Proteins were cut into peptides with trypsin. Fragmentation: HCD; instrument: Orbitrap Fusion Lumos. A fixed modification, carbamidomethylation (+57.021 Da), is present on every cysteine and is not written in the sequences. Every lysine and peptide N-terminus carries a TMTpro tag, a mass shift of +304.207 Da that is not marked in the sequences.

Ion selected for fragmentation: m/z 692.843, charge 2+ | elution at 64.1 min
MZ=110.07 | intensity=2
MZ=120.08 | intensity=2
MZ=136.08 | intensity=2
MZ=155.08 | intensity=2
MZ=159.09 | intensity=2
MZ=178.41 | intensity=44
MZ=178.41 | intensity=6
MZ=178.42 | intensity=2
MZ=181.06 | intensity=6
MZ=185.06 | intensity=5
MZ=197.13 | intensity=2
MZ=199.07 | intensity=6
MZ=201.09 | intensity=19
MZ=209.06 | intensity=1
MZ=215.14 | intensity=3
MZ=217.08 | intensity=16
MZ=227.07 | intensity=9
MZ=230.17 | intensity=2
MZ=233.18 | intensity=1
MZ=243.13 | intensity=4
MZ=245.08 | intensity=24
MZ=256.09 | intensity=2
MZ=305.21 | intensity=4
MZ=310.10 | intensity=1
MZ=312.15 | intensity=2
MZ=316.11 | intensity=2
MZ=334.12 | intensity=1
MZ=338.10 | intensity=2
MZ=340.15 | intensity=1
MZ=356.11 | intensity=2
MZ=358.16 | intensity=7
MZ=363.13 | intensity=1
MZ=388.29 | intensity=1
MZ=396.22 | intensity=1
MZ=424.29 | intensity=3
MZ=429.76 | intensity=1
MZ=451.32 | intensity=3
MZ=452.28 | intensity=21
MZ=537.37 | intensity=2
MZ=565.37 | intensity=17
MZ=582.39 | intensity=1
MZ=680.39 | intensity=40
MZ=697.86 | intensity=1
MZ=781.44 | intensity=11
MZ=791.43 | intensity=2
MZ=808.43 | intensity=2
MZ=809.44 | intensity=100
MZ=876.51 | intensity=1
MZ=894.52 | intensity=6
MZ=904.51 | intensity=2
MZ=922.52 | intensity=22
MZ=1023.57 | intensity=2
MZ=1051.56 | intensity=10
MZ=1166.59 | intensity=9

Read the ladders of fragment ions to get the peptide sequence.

The 2+ precursor ion, m/z 692.843, has neutral mass 1383.671 Da.

b ladder, starting at 1.007 for a proton, read from the N-terminus:
b1 452.28: +451.27 = F with the terminal +304.21
b2 565.37: +113.09 = L/I
b3 680.39: +115.02 = D
b4 809.44: +129.05 = E
b5 922.52: +113.08 = L/I
b6 1051.56: +129.04 = E
b7 1166.59: +115.03 = D
From the last b ion to the whole peptide (MH+ - H2O): 200.08 = a gap that may be A + E (this step gives no order)

These singly charged ions give only part of the sequence: FLDELED[200.08]. I and L are not distinguished.

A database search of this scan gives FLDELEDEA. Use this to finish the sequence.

200.08 = EA (calculated 200.080)
Its calculated mass is 1383.673 Da, and the precursor gives 1383.671.

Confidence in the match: high, 99%
Ions assigned: 334.12 is y3; 452.28 is b1; 565.37 is b2; 680.39 is b3; 809.44 is b4; 922.52 is b5; 1051.56 is b6; 1166.59 is b7; 201.09 is y2-H2O; 316.11 is y3-H2O; 791.43 is b4-H2O; 904.51 is b5-H2O; 424.29 is a1; 537.37 is a2; 781.44 is a4; 894.52 is a5; 1023.57 is a6; 215.14 is int(EL-CO); 217.08 is int(DE-CO); 227.07 is int(DE-H2O); 243.13 is int(EL); 245.08 is int(DE); 340.15 is int(LDE-H2O); 358.16 is int(LDE); 120.08 is imm. F; 305.21 is cleaved tag